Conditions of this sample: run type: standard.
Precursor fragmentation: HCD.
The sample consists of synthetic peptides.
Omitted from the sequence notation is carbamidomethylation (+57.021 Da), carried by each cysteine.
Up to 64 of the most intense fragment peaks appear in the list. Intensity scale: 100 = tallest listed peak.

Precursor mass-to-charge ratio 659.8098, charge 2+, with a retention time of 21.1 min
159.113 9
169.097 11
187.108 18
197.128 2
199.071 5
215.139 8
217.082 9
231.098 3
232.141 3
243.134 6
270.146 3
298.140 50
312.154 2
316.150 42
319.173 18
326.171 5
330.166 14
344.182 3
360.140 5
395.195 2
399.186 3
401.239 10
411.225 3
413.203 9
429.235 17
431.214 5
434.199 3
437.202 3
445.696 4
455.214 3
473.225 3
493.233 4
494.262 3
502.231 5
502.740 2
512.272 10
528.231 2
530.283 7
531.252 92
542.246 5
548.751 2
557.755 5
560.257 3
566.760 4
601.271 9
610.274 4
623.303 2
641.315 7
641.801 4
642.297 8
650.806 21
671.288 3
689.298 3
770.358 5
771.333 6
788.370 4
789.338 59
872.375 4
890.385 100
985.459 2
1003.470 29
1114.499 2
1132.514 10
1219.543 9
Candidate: VSELTEEPDSGR
Estimated confidence: 99%
Also possible: none
Molecular formula: C53H87N15O24; Calculated monoisotopic mass: 1317.6048 Da; Precursor error: +0.2 ppm; Bond coverage: 9 of 11; Residues the ladder does not order: G11-R12
Fragment ions: y2 = 232.141, y3 = 319.173, y4 = 434.199, y5 = 531.252, y7 = 789.338, y8 = 890.385, y8++ = 445.696, y9 = 1003.470, y10 = 1132.514, y10++ = 566.760, y11 = 1219.543, y11++ = 610.274, b2 = 187.108, b3 = 316.150, b4 = 429.235, b5 = 530.283, b7 = 788.370, y7-H2O = 771.333, y8-H2O = 872.375, y9-H2O = 985.459, y9-H2O++ = 493.233, y10-H2O = 1114.499, y10-H2O++ = 557.755, y11-H2O++ = 601.271, b2-H2O = 169.097, b3-H2O = 298.140, b4-H2O = 411.225, b5-H2O = 512.272, b6-H2O = 641.315, b7-H2O = 770.358, a2 = 159.113, a4 = 401.239, prec-H2O++ = 650.806, LT-H2O internal = 197.128, SE-H2O internal = 199.071, LT internal = 215.139, SE internal = 217.082, TE internal = 231.098, EL internal = 243.134, SEL-H2O internal = 312.154, ELT-H2O internal = 326.171, SEL internal = 330.166, ELT internal = 344.182, TEE internal = 360.140, SELT internal = 431.214, ELTE internal = 473.225